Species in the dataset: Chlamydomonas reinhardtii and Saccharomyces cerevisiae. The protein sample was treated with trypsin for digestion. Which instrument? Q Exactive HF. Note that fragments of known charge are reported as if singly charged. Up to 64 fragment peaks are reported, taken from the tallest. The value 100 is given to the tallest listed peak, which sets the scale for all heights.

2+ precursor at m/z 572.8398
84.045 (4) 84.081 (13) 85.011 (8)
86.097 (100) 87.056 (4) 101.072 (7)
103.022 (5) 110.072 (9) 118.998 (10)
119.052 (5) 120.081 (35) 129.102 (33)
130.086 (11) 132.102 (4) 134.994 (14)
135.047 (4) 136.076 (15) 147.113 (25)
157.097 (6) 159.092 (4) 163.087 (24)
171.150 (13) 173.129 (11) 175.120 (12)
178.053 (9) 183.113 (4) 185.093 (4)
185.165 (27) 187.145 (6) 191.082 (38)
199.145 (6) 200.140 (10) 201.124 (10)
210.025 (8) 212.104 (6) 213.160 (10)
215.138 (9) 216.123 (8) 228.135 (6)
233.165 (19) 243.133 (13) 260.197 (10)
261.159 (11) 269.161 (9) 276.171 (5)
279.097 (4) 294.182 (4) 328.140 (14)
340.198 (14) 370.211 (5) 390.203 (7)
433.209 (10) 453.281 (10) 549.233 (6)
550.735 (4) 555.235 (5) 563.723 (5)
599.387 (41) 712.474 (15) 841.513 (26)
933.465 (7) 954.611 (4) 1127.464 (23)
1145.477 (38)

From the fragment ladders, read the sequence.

Precursor m/z 572.8398, charge 2+, neutral mass 1143.665 Da.

y ladder (C-terminus first), start = water + proton (19.018):
y1 147.113: +128.095 = K
y2 260.197: +113.084 = L/I
y 599.387: +339.190 = an unassigned stretch
y 712.474: +113.087 = L/I
y 841.513: +129.039 = E
From: last y ion; to: whole peptide (MH+); difference: 303.16 = tentatively F + R, order unknown

b ions: N-terminus first, starting mass one proton (1.007):
b1 191.082: +190.075 = F with the terminal +43.01
b3 433.209: +242.127 = tentatively E + L/I, or K + N, order unknown

The complement of y 841.513 lies 113.08 from b 191.082: L/I

From these steps alone: [Carbamyl]-FLEL<339.190>LK. L stands for leucine or isoleucine, which have the same mass.

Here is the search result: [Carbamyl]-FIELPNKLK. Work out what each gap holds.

339.190 = PNK (calculated 339.191)
Peptide mass: 1143.665 Da (calculated).

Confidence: 90%
Peaks accounted for:
immonium L/I: 86.097
y5: 599.387
b1: 191.082
immonium F: 120.081
y1-H2O: 129.102
y7: 841.513
y1: 147.113
a1: 163.087
y6: 712.474
internal PNK: 340.198
internal IE: 243.133
immonium K-NH3: 84.081
y1-NH3: 130.086
internal LPNK: 453.281
b3: 433.209
y2: 260.197
internal IE-CO: 215.138
internal PN: 212.104
a2: 276.171
immonium E-H2O: 84.045
immonium N: 87.056